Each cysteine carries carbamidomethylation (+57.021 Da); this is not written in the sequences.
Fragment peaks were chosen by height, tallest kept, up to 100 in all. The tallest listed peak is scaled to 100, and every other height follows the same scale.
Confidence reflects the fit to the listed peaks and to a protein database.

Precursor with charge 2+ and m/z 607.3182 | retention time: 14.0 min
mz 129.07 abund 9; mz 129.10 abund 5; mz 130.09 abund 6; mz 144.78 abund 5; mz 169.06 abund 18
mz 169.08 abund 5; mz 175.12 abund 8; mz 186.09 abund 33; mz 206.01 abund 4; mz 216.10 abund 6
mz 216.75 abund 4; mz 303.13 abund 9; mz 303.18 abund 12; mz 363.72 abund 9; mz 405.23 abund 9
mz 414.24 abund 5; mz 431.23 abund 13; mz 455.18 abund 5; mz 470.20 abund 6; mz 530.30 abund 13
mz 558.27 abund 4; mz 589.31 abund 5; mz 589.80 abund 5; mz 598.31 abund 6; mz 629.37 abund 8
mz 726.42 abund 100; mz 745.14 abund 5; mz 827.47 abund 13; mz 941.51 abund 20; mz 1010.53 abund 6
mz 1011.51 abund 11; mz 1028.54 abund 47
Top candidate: GQSNTPVVQGAR
Match confidence: 99%
Calculated monoisotopic mass: 1212.6211 Da | Share of listed intensity explained: 85% | Bond coverage: 9 of 11 | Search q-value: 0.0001 | Source protein: Anillin-like protein 1 (ani-1, Q9XTT4) | Species: Caenorhabditis elegans | Observed mass: 1212.622 Da
Marked peaks: {"internal GA": 129.07, "b2-NH3": 169.06, "y1": 175.12, "b2": 186.09, "internal QS": 216.10, "y3": 303.18, "y7 2+": 363.72, "y8-H2O 2+": 405.23, "y8 2+": 414.24, "y4": 431.23, "b5-H2O": 470.20, "y5": 530.30, "prec-H2O 2+": 598.31, "y6": 629.37, "y7": 726.42, "y8": 827.47, "y9": 941.51, "y10-H2O": 1010.53, "y10-NH3": 1011.51, "y10": 1028.54}

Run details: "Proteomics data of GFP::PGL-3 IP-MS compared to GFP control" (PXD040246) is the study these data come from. The sample was prepared from Caenorhabditis elegans. Recorded for this sample: material: embryos; treatment: heat stress (26 °C); extract: GFP-Trap immunoprecipitation. Digestion was done with trypsin. MS2 spectra: HCD, acquired on Orbitrap Exploris 480.